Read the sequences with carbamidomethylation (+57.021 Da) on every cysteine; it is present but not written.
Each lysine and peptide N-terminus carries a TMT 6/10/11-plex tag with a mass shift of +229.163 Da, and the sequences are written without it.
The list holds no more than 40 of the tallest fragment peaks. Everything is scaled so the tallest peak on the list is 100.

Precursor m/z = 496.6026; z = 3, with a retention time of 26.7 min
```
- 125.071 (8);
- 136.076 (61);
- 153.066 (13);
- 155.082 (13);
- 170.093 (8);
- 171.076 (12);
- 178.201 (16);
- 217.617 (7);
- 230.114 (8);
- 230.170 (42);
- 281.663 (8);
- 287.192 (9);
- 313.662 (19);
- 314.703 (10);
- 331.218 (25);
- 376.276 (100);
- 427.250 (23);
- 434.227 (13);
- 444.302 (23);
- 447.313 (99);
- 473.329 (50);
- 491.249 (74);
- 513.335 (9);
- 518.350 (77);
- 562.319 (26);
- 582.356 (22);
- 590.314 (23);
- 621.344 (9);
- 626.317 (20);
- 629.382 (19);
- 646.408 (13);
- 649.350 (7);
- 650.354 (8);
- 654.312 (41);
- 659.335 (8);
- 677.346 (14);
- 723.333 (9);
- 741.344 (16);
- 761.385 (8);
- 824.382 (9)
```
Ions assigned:
  376.276 y1
  447.313 y2
  518.350 y3
  646.408 y4
  287.192 b1
  434.227 b2
  491.249 b3
  654.312 b4
  741.344 b5
  629.382 y4-NH3
  427.250 b3-CH4SO
  590.314 b4-CH4SO
  677.346 b5-CH4SO
  723.333 b5-H2O
  824.382 b6-H2O
  626.317 a4
  230.114 int. TQ
  136.076 immonium Y
  230.170 whole tag
Assignment: GM(ox)GYSTQAAK, probability 0.99
Modifications: oxidation on M2 | Monoisotopic mass: 1486.7856 Da | Backbone bonds with an ion: 9 of 9 | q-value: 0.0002 | Protein: NEDD8 ultimate buster 1 (Nub1, P54729) | Protein positions: 440-449 | Observed mass: 1486.786 Da | Order taken from the database: none

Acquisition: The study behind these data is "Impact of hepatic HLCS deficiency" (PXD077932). The sample is from Mus musculus. Sample details: run type: fraction series; material: liver; genotype: Hlcs floxed; time: 24 h fasted; tmt mix: eGFP-injected control and iCre-injected Hlcs liver knockout; fraction: 13. Digestion protease: trypsin. Fragmentation by HCD; spectra measured on Orbitrap Fusion Lumos.